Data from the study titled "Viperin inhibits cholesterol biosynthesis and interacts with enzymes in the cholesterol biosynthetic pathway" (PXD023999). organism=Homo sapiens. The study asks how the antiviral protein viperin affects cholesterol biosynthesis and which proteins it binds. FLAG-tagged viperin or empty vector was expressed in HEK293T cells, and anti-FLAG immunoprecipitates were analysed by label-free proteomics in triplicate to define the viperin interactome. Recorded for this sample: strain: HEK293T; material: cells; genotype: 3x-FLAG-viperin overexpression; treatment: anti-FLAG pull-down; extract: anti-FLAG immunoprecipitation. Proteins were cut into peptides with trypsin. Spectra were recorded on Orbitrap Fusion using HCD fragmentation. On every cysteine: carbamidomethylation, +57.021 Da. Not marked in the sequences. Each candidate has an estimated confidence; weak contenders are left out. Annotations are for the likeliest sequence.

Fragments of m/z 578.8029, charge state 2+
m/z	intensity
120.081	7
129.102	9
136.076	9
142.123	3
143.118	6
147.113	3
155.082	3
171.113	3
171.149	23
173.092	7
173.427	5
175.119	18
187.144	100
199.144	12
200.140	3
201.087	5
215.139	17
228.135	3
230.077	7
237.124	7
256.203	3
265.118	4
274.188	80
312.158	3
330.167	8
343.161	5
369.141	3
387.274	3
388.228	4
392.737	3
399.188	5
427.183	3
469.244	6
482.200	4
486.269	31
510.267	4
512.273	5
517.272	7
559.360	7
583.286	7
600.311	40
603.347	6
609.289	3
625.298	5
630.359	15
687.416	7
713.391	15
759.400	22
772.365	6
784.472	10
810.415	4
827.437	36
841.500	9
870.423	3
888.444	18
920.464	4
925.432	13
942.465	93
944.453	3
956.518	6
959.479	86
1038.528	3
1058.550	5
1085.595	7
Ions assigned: y(1) = 175.119; a(2) = 187.144; internal-NL-CO = 200.140; b(2) = 215.139; internal-NL = 228.135; internal-DN = 230.077; y(2) = 274.188; b(3)-H2O = 312.158; b(3) = 330.167; internal-LDN = 343.161; b(4)-NH3 = 427.183; y(4)-NH3 = 469.244; y(4) = 486.269; y(5)-NH3 = 583.286; y(5) = 600.311; y(6) = 713.391; y(7)-NH3 = 810.415; y(7) = 827.437; y(8)-NH3 = 925.432; y(8) = 942.465; y(9)-NH3 = 1038.528
Proposed peptides:
  TLDNLNPDVR - 99%
Modifications: none; Calculated monoisotopic mass: 1155.5884 Da; Mass error: +2.5 ppm; Cleavages seen: 7 of 9; From protein: Transcription initiation factor TFIID subunit 2 (TAF2, Q6P1X5); Protein positions: 818-827; Measured neutral mass: 1155.591 Da